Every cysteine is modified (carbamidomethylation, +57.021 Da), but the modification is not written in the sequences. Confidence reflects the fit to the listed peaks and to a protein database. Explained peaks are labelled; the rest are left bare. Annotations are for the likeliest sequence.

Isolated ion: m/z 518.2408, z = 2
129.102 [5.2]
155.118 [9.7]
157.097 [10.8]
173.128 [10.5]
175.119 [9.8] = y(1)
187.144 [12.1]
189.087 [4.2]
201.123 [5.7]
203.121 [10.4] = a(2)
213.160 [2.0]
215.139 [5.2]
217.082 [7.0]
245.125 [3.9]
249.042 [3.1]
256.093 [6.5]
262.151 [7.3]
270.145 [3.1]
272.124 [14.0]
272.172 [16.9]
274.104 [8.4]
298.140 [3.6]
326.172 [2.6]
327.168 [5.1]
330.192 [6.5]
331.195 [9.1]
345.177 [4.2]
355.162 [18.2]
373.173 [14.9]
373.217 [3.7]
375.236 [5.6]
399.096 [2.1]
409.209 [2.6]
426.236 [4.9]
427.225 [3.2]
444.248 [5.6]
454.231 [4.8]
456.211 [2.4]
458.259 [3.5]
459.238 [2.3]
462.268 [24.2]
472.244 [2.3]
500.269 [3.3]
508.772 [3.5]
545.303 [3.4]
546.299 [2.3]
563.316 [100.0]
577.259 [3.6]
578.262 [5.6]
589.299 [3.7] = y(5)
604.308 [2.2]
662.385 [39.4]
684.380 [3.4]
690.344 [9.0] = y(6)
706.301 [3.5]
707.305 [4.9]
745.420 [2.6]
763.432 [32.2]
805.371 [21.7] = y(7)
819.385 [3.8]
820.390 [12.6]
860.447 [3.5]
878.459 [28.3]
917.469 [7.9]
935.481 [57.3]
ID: VMDTGDLER (good, 90%)
Mods: none; Formula: C41H70N12O17S; Theoretical neutral mass: 1034.4703 Da; Backbone bonds with an ion: 4 of 8; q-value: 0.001; Taxon: Mycobacterium tuberculosis
Likely co-fragmented peptide: VGDTVTSLSR, charge 2, m/z 517.78; its peaks: b(2) (157.097), y(2) (262.151), b(3) (272.124), b(4) (373.173), y(3) (375.236), y(4) (462.268), b(5) (472.244), y(5) (563.316), y(6) (662.385), y(7) (763.432), y(8) (878.459), y(9) (935.481)

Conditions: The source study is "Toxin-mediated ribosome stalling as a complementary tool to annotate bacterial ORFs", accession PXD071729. The sample under study is from Mycobacterium tuberculosis H37Rv. Protease: trypsin. The measurements were made on Orbitrap Eclipse.